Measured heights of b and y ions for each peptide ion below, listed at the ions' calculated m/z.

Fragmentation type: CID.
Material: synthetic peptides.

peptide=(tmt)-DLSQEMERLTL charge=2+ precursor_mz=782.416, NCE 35
345.197 421 b_1+
346.234 62 y_3+
458.281 187 b_2+
502.335 172 y_4+
545.313 94 b_3+
553.779 187 y_9++
609.803 578 b_8++
631.377 62 y_5+
666.345 156 b_9++
673.372 140 b_4+
716.869 999 b_10++
762.418 343 y_6+
802.414 375 b_5+
891.460 62 y_7+
933.455 172 b_6+
1019.519 78 y_8+
1062.497 187 b_7+
1106.551 187 y_9+
1219.635 265 y_10+

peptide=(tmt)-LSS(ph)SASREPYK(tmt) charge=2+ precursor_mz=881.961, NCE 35
343.254 70 b_1+
376.276 320 y_1+
430.286 210 b_2+
499.747 270 b_7++
504.787 20 y_6++
539.339 60 y_2+
540.306 20 y_7++
564.268 60 b_8++
583.822 40 y_8++
597.285 50 b_3+
612.795 40 b_9++
636.392 699 y_3+
667.321 50 y_9++
684.317 70 b_4+
694.326 599 b_10++
710.837 240 y_10++
755.354 130 b_5+
765.434 290 y_4+
842.386 999 b_6+
921.536 160 y_5+
998.487 70 b_7+
1008.568 100 y_6+
1079.605 90 y_7+
1127.530 300 b_8+
1166.637 220 y_8+
1333.635 30 y_9+
1387.646 120 b_10+
1420.667 30 y_10+

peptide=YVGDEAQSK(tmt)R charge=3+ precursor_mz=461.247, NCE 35
263.139 130 b_2+
409.756 30 y_5++
474.277 50 y_6++
531.791 20 y_7++
560.301 999 y_8++
609.836 80 y_9++

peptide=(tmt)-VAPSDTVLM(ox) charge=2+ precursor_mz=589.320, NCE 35
166.053 30 y_1+
279.137 490 y_2+
329.239 20 b_1+
378.206 50 y_3+
400.276 90 b_2+
479.253 40 y_4+
497.328 20 b_3+
699.387 30 b_5+
778.365 250 y_7+
800.435 999 b_6+
849.402 20 y_8+
899.504 959 b_7+
1012.588 799 b_8+

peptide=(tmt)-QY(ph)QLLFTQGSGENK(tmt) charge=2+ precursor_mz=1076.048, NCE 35
358.229 70 b_1+
376.276 310 y_1+
474.751 40 y_7++
490.319 270 y_2+
598.809 60 y_9++
601.258 160 b_2+
619.361 80 y_3+
676.383 180 y_4+
729.317 310 b_3+
763.415 180 y_5+
820.436 689 y_6+
842.401 629 b_4+
897.437 30 y_13++
948.495 310 y_7+
955.485 999 b_5+
1049.542 979 y_8+
1102.554 679 b_6+
1196.611 719 y_9+
1309.695 490 y_10+
1331.660 250 b_8+
1388.681 90 b_9+
1422.779 170 y_11+
1475.713 30 b_10+
1532.735 50 b_11+
1550.838 80 y_12+
1661.777 210 b_12+
1775.820 150 b_13+
1793.867 40 y_13+

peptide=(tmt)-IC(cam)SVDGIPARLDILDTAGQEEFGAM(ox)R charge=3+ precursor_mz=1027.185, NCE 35
763.914 261 b_12++
804.412 521 b_5+
876.998 87 b_14++
934.511 999 b_15++
974.518 174 b_7+
985.035 43 b_16++
1053.518 43 y_19++
1113.094 43 b_19++
1138.571 521 y_21++
1177.615 87 b_20++
1212.531 304 y_11+
1242.136 130 b_21++
1369.150 87 y_25++
1553.726 87 y_14+

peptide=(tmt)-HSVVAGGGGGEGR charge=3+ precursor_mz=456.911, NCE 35
175.119 50 y_1+
181.095 10 y_3++
232.140 60 y_2+
266.627 40 y_6++
277.168 170 b_3++
295.138 60 y_7++
323.649 190 y_8++
326.703 959 b_4++
359.167 340 y_9++
361.183 110 y_3+
362.221 999 b_5++
367.229 30 b_1+
390.732 759 b_6++
408.702 450 y_10++
418.204 150 y_4+
419.243 330 b_7++
475.226 280 y_5+
476.264 230 b_9++
501.752 30 y_12++
504.775 60 b_10++
532.247 330 y_6+
553.330 420 b_3+
569.296 100 b_11++
589.269 440 y_7+
597.807 30 b_12++
646.290 789 y_8+
652.398 250 b_4+
717.327 300 y_9+
723.435 90 b_5+
780.457 20 b_6+
816.396 50 y_10+
837.478 10 b_7+

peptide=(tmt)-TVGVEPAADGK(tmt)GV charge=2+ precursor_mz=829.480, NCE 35
331.218 140 b_1+
388.229 30 y_6++
430.286 170 b_2+
472.274 30 y_8++
487.308 190 b_3+
532.366 40 y_3+
586.376 370 b_4+
589.387 999 y_4+
614.840 130 y_11++
664.375 40 y_12++
704.414 120 y_5+
715.419 859 b_5+
742.430 270 b_11++
770.940 210 b_12++
775.451 100 y_6+
812.472 220 b_6+
846.488 50 y_7+
883.509 50 b_7+
943.541 859 y_8+
954.546 80 b_8+
1069.573 699 b_9+
1072.584 240 y_9+
1126.594 20 b_10+
1171.652 70 y_10+
1228.673 250 y_11+
1327.742 130 y_12+
1483.852 30 b_11+

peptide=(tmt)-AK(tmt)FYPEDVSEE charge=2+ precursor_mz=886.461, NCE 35
597.850 110 b_6++
655.363 999 b_7++
658.465 40 b_2+
704.897 290 b_8++
707.273 20 y_6+
748.414 200 b_9++
804.326 260 y_7+
805.534 270 b_3+
812.935 310 b_10++
967.389 40 y_8+
968.597 180 b_4+
1194.692 20 b_6+
1309.719 30 b_7+
1408.788 20 b_8+